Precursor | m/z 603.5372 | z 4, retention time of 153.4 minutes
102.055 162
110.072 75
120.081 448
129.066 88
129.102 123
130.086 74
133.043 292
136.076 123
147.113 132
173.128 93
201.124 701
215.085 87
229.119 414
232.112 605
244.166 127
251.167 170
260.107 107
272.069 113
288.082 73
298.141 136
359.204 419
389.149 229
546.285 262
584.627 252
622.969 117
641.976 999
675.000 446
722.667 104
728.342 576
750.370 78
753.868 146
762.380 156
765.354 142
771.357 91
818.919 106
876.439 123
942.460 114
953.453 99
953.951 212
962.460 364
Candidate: VEC[+57.0215]VGDDIAWMRFDSEGRLR
Estimated confidence: 0.99
PTMs: carbamidomethylation on C3 | Matched intensity: 82% | Bond coverage: 10 of 19 | Protein match: Phosphoenolpyruvate carboxykinase [GTP], mitochondrial (PCK2, Q16822) | Protein positions: 323-342 | Protein's organism: Homo sapiens | Measured neutral mass: 2410.120 Da | Order not fixed by the main ion series: A9-D14, S15-E16, G17-R20
Fragment ions: 251.167 -> y4++, 359.204 -> y6++ +SE, 762.380 -> y12++, 818.919 -> y13++ +I, 546.285 -> y13+++, 876.439 -> y14++ +D, 584.627 -> y14+++, 622.969 -> y15+++ +D, 962.460 -> y16++ +G, 641.976 -> y16+++, 675.000 -> y17+++ +V, 728.342 -> y18+++ +C[+57.0215], 771.357 -> y19+++ +E, 229.119 -> b2 +VE, 389.149 -> b3 +C[+57.0215], 753.868 -> y12-NH3++, 953.453 -> y16-H2O++, 953.951 -> y16-NH3++, 201.124 -> a2, 232.112 -> internal C[+57.0215]V-CO, 260.107 -> internal C[+57.0215]V, 288.082 -> internal GDD, 102.055 -> imm. E, 120.081 -> imm. F, 133.043 -> imm. C(cam)

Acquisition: Species sampled: Homo sapiens. Sample conditions: method: Q Exactive, LC-MS/MS. Digestion of the proteins employed trypsin. The method of fragmentation was HCD.